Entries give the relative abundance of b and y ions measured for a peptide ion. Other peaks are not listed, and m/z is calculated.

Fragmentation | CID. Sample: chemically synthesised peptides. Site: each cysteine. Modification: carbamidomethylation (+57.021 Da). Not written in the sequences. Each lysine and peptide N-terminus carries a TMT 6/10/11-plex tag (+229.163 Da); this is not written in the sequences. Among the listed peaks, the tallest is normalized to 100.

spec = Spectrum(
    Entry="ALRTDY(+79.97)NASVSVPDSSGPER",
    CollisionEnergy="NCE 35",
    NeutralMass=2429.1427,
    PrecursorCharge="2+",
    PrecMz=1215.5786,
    productMz=[401.214, 414.291, 458.236, 545.268, 570.393, 632.300, 671.440, 700.842, 747.327, 786.467, 844.380, 943.448, 986.964, 1008.937, 1015.475, 1029.497, 1030.480, 1064.001, 1065.479, 1128.523, 1129.548, 1143.540, 1287.618, 1301.609, 1400.677, 1401.661, 1487.709, 1586.778, 1644.690, 1683.830, 1759.717, 1798.857, 1860.765],
    intensity=[5, 3, 4, 3, 4, 100, 8, 1, 3, 68, 80, 14, 4, 2, 2, 3, 27, 2, 4, 5, 12, 11, 6, 4, 10, 6, 5, 33, 28, 3, 3, 55, 3],
    annotation=["y3", "b2", "y4", "y5", "b3", "y6", "b4", "b10^2+", "y7", "b5", "y8", "y9", "b16^2+", "y18^2+", "b17^2+", "b6", "y10", "b18^2+", "y19^2+", "b19^2+", "y11", "b7", "y13", "b9", "b10", "y14", "b11", "b12", "y15", "b13", "y16", "b14", "y17"]
)

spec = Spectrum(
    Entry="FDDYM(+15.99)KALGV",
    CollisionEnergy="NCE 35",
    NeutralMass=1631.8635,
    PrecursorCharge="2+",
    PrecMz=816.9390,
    productMz=[359.229, 377.239, 492.266, 513.796, 571.310, 607.292, 637.828, 673.347, 716.487, 729.889, 758.400, 770.356, 863.522, 917.391, 1026.586, 1141.612, 1256.639, 1458.770],
    intensity=[2, 6, 41, 1, 8, 100, 14, 47, 23, 54, 49, 7, 3, 4, 42, 18, 6, 3],
    annotation=["y4", "b1", "b2", "y7^2+", "y8^2+", "b3", "b6^2+", "b7^2+", "y5", "b8^2+", "b9^2+", "b4", "y6", "b5", "y7", "y8", "y9", "b8"]
)

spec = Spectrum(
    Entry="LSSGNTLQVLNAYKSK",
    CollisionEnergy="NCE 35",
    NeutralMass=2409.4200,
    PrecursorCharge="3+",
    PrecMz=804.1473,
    productMz=[343.254, 376.276, 410.786, 430.286, 463.308, 492.318, 517.318, 527.837, 574.340, 584.858, 641.400, 688.383, 690.934, 754.964, 789.430, 811.506, 820.566, 862.030, 902.514, 919.051, 947.562, 974.567, 983.629, 991.078, 1018.083, 1030.573, 1034.594, 1054.666, 1129.641, 1168.709, 1242.725, 1281.793, 1356.768, 1380.861, 1427.806, 1508.920],
    intensity=[19, 30, 9, 6, 19, 12, 6, 20, 11, 36, 20, 20, 34, 28, 100, 6, 25, 11, 22, 11, 20, 33, 36, 11, 17, 23, 50, 14, 25, 27, 14, 17, 5, 8, 6, 3],
    annotation=["b1", "y1", "y3^2+", "b2", "y2", "y4^2+", "b3", "y5^2+", "b4", "y6^2+", "y7^2+", "b5", "y8^2+", "y9^2+", "b6", "y10^2+", "y3", "y11^2+", "b7", "y12^2+", "y13^2+", "b14^2+", "y4", "y14^2+", "b15^2+", "b8", "y15^2+", "y5", "b9", "y6", "b10", "y7", "b11", "y8", "b12", "y9"]
)